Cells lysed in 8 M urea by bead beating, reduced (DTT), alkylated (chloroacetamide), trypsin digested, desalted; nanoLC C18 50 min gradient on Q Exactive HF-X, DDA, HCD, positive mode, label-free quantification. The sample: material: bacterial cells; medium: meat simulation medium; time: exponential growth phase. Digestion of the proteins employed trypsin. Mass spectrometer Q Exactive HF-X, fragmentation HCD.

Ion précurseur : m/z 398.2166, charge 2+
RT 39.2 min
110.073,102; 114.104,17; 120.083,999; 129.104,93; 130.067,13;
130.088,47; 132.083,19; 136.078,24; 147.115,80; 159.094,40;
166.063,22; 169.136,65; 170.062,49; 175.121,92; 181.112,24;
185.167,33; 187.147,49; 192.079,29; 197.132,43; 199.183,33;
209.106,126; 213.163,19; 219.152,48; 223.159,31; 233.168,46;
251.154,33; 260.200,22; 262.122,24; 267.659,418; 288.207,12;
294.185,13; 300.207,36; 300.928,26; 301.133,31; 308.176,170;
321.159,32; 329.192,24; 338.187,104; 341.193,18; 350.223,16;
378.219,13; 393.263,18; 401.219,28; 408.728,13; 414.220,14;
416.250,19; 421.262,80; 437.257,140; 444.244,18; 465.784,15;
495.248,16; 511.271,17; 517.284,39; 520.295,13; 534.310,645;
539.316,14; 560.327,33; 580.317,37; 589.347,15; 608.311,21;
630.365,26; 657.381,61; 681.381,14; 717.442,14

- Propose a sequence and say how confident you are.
  GGFPVYR [0.99]

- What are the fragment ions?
  imm(F)	120.083
imm(Y)	136.078
PV-CO internal	169.136
y1	175.121
PV internal	197.132
b3	262.122
y4^2	267.659
y2-NH3	321.159
y2	338.187
y5^2	341.193
y3	437.257
y4-NH3	517.284
y4	534.310
y5	681.381